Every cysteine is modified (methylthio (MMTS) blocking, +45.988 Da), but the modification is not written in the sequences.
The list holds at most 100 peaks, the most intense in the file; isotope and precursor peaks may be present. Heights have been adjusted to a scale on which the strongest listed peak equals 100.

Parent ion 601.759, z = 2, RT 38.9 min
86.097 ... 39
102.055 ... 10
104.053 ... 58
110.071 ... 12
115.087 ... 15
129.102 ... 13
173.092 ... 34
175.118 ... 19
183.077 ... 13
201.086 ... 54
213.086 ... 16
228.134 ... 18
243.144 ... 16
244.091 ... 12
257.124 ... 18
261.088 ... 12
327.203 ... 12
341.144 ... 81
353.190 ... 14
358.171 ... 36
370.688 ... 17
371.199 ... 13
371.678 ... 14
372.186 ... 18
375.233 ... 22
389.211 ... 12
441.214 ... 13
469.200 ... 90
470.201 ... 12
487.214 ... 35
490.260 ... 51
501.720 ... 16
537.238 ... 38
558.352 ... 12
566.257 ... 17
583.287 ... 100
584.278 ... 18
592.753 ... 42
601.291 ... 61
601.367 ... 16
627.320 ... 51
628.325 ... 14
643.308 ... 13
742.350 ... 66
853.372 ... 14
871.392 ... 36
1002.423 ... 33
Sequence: EAMEDHDLSR
Conf.: almost certain
Molecular formula: C47H75N15O20S; Monoisotopic mass: 1201.5034 Da; Matched intensity: 48%; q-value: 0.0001; From protein: Pre-mRNA-splicing factor ATP-dependent RNA helicase PRP43 (PRP43, P53131); Species: Saccharomyces cerevisiae; Residues the ladder does not order: L8-S9
Assigned peaks: 86.097 [imm L/I] | 102.055 [a1] | 104.053 [imm M] | 110.071 [imm H] | 173.092 [a2] | 175.118 [y1] | 183.077 [b2-H2O] | 201.086 [b2] | 261.088 [internal ME] | 371.678 [y6++] | 375.233 [y3] | 490.260 [y4] | 501.720 [y8++] | 537.238 [y9++] | 592.753 [p-H2O++] | 627.320 [y5] | 628.325 [y5 13C] | 742.350 [y6] | 853.372 [y7-H2O] | 871.392 [y7] | 1002.423 [y8]

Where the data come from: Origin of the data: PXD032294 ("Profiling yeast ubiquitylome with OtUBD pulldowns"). The origin of the sample is Saccharomyces cerevisiae. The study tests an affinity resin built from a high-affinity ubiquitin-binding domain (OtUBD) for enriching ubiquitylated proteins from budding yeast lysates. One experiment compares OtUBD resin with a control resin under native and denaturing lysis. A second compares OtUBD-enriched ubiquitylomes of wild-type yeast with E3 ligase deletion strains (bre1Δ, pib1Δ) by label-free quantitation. Sample details: material: whole cell lysate, affinity pulldown eluate; medium: YPD; time: mid-exponential phase. The enzyme used for digestion was trypsin. The spectra were recorded on Q Exactive.